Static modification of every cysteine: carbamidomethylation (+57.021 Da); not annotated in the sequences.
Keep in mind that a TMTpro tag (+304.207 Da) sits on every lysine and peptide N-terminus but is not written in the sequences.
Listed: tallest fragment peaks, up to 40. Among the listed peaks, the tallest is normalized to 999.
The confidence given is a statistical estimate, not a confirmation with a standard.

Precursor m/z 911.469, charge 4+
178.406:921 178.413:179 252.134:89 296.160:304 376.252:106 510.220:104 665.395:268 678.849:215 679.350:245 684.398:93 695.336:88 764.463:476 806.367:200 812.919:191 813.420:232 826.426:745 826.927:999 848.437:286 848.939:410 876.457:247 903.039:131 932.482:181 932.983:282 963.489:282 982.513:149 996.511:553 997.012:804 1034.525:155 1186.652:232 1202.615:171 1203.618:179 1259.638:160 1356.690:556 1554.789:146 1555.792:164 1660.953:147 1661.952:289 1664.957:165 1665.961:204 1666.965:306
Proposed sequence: AFAAVPTSHPPEDAPAQPPTPGPAASPEQLSFR
Estimated confidence: 90%
Next best: none in contention
Modified residues: only the fixed ones | Chemical formula: C158[13C]7H249N41[15N]2O50 | Theoretical neutral mass: 3641.8439 Da | Cleavages seen: 15 of 32 | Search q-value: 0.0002 | Protein match: Protein scribble homolog (SCRIB, Q14160) | Location: 1323-1355
Peak labels: PGP internal at 252.134, PPT internal at 296.160, b1 at 376.252, PPEDA internal at 510.220, b4 at 665.395, y13 2+ at 678.849, y13 2+ iso1 at 679.350, b5 at 764.463, b13 2+ at 812.919, b13 2+ iso1 at 813.420, y16 2+ at 826.426, y16 2+ iso1 at 826.927, b14 2+ at 848.437, b14 2+ iso1 at 848.939, y7 at 876.457, b16 2+ at 932.482, b16 2+ iso1 at 932.983, y8 at 963.489, b17 2+ at 996.511, b17 2+ iso1 at 997.012, y9 at 1034.525, b9 at 1186.652, y11 at 1202.615, y11 iso1 at 1203.618, y12 at 1259.638, y13 at 1356.690, y15 at 1554.789, y15 iso1 at 1555.792

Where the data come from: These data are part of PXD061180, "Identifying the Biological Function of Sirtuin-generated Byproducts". The biological material was derived from Homo sapiens. Recorded for this sample: strain: HCT116; material: cell lysate; extract: soluble fraction after 48-58 °C heat gradient; multiplexed treatments: water control, O-acetyl-ADP-ribose, ADP-ribose, nicotinamide, NAD, AMP (1 mM each). Cleavage enzyme: trypsin. Fragmentation: HCD; instrument: Orbitrap Fusion Lumos.